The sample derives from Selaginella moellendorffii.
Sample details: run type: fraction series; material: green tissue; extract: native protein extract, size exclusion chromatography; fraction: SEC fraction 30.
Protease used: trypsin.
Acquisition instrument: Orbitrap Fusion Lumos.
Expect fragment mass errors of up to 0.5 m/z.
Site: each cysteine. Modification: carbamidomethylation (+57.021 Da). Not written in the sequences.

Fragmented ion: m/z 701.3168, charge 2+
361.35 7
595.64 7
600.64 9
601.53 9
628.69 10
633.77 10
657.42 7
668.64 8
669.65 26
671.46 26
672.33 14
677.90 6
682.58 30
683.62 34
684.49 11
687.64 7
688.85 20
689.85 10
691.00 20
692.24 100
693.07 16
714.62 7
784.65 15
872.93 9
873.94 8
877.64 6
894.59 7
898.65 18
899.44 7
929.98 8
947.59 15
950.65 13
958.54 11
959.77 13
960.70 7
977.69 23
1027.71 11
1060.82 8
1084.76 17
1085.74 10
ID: GPYGENLYM(ox)WR 99%
Modifications: oxidation on M9; Calculated monoisotopic mass: 1400.6183 Da; Error: +0.5 ppm; Bond coverage: 7 of 10; Observed mass: 1400.619 Da
Fragment ions:
* 361.35 = y2
* 671.46 = y4
* 672.33 = y4 M+1
* 692.24 = precursor-H2O^2+
* 714.62 = b7-NH3
* 784.65 = y5
* 877.64 = b8-NH3
* 894.59 = b8
* 898.65 = y6
* 1027.71 = y7
* 1084.76 = y8
* 1085.74 = y8 M+1